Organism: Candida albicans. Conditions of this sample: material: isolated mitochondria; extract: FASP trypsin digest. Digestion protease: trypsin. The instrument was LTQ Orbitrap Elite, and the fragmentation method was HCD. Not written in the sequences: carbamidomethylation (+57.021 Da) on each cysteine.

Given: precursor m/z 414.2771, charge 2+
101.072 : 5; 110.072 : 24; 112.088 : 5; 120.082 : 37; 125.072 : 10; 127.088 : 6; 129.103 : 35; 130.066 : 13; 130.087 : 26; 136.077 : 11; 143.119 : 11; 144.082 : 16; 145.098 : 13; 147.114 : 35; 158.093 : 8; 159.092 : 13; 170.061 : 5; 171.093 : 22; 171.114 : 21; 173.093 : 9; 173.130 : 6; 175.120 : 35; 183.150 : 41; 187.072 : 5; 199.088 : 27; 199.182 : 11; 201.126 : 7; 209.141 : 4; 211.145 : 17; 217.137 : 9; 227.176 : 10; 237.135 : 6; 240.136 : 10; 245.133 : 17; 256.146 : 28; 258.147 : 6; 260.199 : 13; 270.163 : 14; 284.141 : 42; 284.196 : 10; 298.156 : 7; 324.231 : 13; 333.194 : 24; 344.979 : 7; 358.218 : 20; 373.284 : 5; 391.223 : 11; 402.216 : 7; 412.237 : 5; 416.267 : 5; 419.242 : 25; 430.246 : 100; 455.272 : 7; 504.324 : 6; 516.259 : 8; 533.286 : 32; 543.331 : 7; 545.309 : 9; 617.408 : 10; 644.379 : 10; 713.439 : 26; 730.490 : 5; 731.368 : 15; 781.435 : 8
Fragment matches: 147.114 [y1], 260.199 [y2], 373.284 [y3], 504.324 [y4], 617.408 [y5], 730.490 [y6], 211.145 [b2], 324.231 [b3], 455.272 [b4], 129.103 [y1-H2O], 130.087 [y1-NH3], 183.150 [a2]
Candidates, best first:
1. PIIMLIK - secure, 99%
Modifications: none
Molecular formula: C40H74N8O8S
Precursor error: +5.6 ppm
Matched intensity: 21%
From protein: Solute carrier family 66 member 3 (CAALFM_C203290WA, A0A1D8PGX4)
Residues: 4-10
Species: Candida albicans
Precursor neutral mass: 826.540 Da
Peptide ends: one end was not made by the enzyme
Order not shown by the fragments: none